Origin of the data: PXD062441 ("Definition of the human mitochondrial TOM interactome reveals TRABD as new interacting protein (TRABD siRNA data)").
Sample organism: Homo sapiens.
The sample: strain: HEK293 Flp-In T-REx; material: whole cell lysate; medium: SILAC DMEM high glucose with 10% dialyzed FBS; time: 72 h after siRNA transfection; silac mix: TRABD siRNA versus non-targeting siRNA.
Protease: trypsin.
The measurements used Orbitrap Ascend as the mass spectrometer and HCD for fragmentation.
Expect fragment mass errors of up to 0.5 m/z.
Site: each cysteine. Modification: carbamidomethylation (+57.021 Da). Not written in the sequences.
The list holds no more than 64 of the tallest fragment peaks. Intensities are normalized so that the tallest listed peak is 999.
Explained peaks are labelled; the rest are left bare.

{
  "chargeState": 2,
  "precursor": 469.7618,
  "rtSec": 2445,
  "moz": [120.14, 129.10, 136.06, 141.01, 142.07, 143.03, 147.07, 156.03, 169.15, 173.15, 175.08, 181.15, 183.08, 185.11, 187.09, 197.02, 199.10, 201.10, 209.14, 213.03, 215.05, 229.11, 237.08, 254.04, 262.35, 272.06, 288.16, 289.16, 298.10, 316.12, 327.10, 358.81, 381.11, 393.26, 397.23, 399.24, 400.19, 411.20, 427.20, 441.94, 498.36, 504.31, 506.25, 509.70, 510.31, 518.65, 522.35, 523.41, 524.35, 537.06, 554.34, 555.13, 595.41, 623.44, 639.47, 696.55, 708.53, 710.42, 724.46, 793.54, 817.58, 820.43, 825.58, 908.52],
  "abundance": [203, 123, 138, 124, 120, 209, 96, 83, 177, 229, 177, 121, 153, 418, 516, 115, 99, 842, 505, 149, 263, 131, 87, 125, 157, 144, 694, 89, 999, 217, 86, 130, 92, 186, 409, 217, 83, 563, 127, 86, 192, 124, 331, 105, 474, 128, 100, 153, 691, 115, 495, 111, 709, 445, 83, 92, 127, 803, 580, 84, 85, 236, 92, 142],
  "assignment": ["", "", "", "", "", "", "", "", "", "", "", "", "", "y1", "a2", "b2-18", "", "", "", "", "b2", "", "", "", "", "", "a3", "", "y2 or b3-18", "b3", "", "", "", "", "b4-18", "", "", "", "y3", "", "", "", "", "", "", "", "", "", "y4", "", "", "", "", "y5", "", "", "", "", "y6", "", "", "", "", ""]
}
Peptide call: DVTVPELR[+10.0083], secure, 99%
Elemental formula: C34[13C]6H69N7[15N]4O14
Monoisotopic mass: 937.5108 Da
Bonds covered: 5 of 7
Protein match: NADPH:adrenodoxin oxidoreductase, mitochondrial (FDXR, P22570)
Protein positions: 116-123